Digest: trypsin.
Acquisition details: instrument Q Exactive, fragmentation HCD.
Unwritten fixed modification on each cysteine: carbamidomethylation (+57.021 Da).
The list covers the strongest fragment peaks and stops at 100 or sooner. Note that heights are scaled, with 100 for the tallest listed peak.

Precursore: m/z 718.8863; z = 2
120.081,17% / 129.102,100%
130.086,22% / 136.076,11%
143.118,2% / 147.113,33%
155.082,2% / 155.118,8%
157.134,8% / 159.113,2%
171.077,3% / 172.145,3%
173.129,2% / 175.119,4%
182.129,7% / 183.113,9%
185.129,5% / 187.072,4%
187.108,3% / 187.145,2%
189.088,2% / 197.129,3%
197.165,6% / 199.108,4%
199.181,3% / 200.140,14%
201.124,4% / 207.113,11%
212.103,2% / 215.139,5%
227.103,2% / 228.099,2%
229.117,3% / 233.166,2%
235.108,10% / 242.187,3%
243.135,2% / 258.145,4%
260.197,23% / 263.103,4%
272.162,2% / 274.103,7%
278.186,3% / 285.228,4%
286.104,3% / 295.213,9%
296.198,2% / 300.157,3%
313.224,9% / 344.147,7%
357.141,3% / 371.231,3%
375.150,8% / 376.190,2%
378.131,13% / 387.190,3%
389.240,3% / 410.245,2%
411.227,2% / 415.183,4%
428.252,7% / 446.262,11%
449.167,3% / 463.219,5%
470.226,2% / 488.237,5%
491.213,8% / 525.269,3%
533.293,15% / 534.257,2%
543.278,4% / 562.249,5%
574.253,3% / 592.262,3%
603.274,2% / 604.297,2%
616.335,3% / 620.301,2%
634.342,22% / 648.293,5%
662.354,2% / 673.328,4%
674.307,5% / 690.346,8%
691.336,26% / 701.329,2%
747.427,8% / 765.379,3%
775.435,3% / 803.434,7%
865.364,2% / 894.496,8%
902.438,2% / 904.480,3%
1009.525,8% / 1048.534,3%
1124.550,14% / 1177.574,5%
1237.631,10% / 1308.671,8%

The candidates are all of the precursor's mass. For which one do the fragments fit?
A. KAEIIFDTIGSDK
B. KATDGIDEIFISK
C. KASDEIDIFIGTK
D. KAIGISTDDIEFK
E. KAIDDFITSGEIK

Option E.

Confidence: very high
Labelled peaks:
- 120.08: Imm-F
- 129.10: y1-H2O+
- 130.09: y1-NH3+
- 147.11: y1+
- 157.13: internal-AI-CO
- 171.08: internal-TS-H2O
- 172.15: a2+
- 182.13: b2-H2O+
- 183.11: b2-NH3+
- 185.13: internal-AI
- 187.07: internal-GE
- 187.15: internal-IT-CO
- 189.09: internal-TS
- 197.13: internal-IT-H2O
- 200.14: b2+
- 201.12: internal-ID-CO
- 215.14: internal-IT
- 229.12: internal-ID
- 235.11: internal-DF-CO
- 242.19: y2-H2O+
- 243.14: internal-EI
- 260.20: y2+
- 263.10: internal-DF
- 274.10: internal-SGE
- 285.23: a3+
- 295.21: b3-H2O+
- 296.20: b3-NH3+
- 300.16: internal-AID
- 313.22: b3+
- 344.15: internal-IDD
- 371.23: y3-H2O+
- 375.15: internal-TSGE
- 376.19: internal-DFI
- 378.13: internal-DDF
- 387.19: internal-SGEI
- 389.24: y3+
- 410.25: b4-H2O+
- 411.23: b4-NH3+
- 415.18: internal-AIDD
- 428.25: b4+
- 446.26: y4+
- 491.21: internal-IDDF
- 525.27: b5-H2O+
- 533.29: y5+
- 543.28: b5+
- 616.34: y6-H2O+
- 634.34: y6+
- 662.35: a6+
- 690.35: b6+
- 747.43: y7+
- 775.44: a7+
- 803.43: b7+
- 894.50: y8+
- 904.48: b8+
- 1009.53: y9+
- 1048.53: b10+
- 1124.55: y10+
- 1177.57: b11+
- 1237.63: y11+
- 1308.67: y12+